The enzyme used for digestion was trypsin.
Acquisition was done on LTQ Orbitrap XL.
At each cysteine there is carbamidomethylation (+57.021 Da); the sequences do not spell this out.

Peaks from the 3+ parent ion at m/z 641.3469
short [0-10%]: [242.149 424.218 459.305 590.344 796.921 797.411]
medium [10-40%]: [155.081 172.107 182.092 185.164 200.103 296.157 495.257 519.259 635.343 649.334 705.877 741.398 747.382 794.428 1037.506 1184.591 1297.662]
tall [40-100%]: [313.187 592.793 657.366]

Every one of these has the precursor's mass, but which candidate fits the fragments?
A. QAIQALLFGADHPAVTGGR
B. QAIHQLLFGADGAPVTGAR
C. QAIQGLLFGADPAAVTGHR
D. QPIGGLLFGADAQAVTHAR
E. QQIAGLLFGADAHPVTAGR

(A)

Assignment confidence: 0.99
Peaks accounted for:
172.107: a2+
182.092: b2-H2O+
200.103: b2+
242.149: IQ internal
296.157: b3-NH3+
313.187: b3+
424.218: b4-NH3+
495.257: b5-NH3+
519.259: y11++
592.793: y12++
635.343: precursor-H2O+++
649.334: y13++
657.366: y7+
705.877: y14++
741.398: y15++
794.428: y8+
796.921: y16-NH3++
1037.506: y11+
1184.591: y12+
1297.662: y13+